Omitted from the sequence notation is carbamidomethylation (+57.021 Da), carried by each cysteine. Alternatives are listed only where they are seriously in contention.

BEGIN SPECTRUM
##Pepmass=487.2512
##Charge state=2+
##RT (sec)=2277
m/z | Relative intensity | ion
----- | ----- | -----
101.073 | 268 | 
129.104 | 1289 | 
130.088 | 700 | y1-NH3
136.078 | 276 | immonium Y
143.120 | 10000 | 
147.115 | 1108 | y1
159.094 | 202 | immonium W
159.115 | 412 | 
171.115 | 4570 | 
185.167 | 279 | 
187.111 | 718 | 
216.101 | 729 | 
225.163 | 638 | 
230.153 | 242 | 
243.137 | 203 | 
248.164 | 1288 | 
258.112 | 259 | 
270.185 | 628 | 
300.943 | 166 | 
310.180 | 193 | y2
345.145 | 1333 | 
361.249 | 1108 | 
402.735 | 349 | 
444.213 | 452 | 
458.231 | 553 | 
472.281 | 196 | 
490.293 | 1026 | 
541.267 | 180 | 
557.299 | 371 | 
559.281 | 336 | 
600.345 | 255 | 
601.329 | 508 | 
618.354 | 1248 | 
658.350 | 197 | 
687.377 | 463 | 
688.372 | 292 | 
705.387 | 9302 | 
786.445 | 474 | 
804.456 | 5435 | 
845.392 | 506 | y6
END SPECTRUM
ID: KSFDWYK
Conf.: 90%
Elemental formula: C48H64N10O12
Mass error: +17.8 ppm
Order not fixed by the main ion series: S2-W5

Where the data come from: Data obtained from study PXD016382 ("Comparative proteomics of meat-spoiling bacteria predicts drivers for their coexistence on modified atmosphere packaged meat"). The sample: material: bacterial cells; medium: meat simulation medium; time: exponential growth phase. Digestion: trypsin. The peptide ions were fragmented by HCD; the mass spectrometer was Q Exactive HF-X.